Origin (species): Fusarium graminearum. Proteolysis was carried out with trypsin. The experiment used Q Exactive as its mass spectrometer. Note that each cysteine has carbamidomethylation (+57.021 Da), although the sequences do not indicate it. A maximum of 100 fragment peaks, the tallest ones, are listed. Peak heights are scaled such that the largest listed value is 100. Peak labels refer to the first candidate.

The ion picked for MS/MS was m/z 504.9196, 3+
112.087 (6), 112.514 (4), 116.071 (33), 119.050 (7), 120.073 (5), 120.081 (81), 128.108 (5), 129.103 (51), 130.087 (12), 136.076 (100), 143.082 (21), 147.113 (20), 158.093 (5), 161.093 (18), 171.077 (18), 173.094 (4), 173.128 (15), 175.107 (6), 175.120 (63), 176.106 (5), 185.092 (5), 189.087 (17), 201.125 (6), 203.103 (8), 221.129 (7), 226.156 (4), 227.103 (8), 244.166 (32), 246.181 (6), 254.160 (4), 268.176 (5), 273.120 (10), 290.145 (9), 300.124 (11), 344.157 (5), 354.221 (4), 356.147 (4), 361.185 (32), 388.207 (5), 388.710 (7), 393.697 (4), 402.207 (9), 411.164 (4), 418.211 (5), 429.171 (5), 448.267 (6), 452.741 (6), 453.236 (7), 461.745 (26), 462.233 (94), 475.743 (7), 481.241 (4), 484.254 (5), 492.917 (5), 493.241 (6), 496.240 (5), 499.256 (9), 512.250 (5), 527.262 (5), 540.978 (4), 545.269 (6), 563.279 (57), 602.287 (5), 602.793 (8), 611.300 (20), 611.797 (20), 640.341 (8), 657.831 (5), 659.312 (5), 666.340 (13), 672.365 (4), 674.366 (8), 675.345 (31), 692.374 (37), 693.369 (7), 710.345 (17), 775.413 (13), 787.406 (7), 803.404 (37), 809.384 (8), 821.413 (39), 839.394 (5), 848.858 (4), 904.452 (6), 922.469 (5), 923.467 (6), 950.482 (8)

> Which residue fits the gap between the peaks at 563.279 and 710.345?
Gap 147.066: phenylalanine (F), residue mass 147.068.

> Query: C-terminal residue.
R, that is, arginine.

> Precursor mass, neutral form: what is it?
It is 1511.737 Da, since (m/z − 1.00728) × 3 gives that value.

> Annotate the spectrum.
112.087	immonium R-NH3
120.081	immonium F
136.076	immonium Y
158.093	y1-NH3
173.094	int. TA
175.107	int. TT-CO
175.120	y1
185.092	int. TT-H2O
203.103	int. TT
227.103	int. PE
254.160	int. RP
273.120	y2-NH3
290.145	y2
344.157	y3-NH3
356.147	int. PEE
361.185	y3
393.697	b6-NH3²⁺
402.207	b6²⁺
448.267	b3
462.233	y4
475.743	b7²⁺
512.250	int. RPEE
545.269	y5-H2O
563.279	y5
602.287	y10-H2O²⁺
602.793	y10-NH3²⁺
611.300	y10²⁺
611.797	y10²⁺+i
666.340	y11-H2O²⁺
674.366	b5
675.345	y11²⁺
710.345	y6
775.413	a6
803.404	b6
839.394	y7
950.482	b7

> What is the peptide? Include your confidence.
YKRPEEFTTADR
P(correct): 99%
Next best: none in contention

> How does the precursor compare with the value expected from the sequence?
theoretical_mz=504.9196; error=+0.1 ppm.